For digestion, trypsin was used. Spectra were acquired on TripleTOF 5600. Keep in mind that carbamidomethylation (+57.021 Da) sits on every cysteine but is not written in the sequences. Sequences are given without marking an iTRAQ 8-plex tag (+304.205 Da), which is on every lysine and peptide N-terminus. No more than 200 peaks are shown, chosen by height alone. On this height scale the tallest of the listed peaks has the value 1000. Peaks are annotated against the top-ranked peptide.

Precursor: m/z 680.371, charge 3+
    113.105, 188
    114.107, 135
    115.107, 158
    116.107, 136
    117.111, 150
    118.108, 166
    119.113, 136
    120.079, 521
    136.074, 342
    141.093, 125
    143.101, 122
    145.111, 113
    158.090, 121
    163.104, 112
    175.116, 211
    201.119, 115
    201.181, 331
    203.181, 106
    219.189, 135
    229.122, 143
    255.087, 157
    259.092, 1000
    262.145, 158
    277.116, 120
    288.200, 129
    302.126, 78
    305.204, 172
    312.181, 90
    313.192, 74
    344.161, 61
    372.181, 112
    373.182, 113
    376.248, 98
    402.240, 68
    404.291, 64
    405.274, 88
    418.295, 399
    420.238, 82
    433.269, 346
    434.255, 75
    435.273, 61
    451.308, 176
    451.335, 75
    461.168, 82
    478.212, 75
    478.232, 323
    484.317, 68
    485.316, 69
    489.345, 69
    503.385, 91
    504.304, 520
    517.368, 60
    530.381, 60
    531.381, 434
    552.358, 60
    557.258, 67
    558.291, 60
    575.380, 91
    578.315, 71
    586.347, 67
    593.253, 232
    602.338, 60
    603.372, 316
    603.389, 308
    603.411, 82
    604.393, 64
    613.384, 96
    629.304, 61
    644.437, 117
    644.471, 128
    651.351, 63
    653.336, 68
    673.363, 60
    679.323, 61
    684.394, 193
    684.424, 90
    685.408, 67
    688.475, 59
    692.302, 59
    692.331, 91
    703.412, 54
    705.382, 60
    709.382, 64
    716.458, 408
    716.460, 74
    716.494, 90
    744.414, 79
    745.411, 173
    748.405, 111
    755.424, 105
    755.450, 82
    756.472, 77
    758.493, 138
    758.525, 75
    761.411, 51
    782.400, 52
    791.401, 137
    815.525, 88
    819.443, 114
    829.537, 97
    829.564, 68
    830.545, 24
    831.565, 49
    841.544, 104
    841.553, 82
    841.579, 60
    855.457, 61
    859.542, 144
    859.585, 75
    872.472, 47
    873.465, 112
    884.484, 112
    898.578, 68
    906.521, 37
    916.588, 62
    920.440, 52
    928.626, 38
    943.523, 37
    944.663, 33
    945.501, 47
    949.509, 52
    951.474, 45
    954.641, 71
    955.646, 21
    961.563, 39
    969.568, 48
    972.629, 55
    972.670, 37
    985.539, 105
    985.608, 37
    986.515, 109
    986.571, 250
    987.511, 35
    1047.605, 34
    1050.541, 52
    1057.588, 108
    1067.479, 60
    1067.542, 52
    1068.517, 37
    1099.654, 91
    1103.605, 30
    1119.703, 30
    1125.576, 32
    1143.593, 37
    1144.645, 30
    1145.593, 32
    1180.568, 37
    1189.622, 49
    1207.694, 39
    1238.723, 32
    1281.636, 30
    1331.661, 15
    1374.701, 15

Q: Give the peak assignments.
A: [(175.116, "y1 +R"), (478.232, "y4 +SES"), (593.253, "y5 +N[+0.9840]"), (692.331, "y6 +V"), (791.401, "y7 +V"), (920.440, "y8 +E"), (1180.568, "y10 +LF"), (1281.636, "y11 +T"), (418.295, "b1 +L"), (531.381, "b2 +L"), (644.471, "b3 +I"), (758.493, "b4 +N"), (859.542, "b5 +T"), (972.629, "b6 +L"), (1119.703, "b7 +F"), (158.090, "y1-NH3"), (373.182, "y3-H2O"), (841.544, "b5-H2O"), (954.641, "b6-H2O"), (503.385, "a2"), (831.565, "a5"), (113.105, "reporter"), (114.107, "reporter"), (115.107, "reporter"), (116.107, "reporter"), (117.111, "reporter"), (118.108, "reporter"), (119.113, "reporter"), (955.646, "b6-H2O iso1")]

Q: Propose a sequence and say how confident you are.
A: LLINTLFEVVN[+0.9840]SESR, 99%

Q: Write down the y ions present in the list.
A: y1, y4, y5, y6, y7, y8, y10 and y11.

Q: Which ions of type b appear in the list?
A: b1, b2, b3, b4, b5, b6 and b7.

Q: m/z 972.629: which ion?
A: That's b6 at m/z 972.629, in other words the first 6 residues (LLINTL), charge 1+.

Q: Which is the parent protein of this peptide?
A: AAA+ ATPase domain-containing protein (Ahy_A08g041238, A0A445C241), residues 666 to 680 (not unique: other genes encoding it, 1).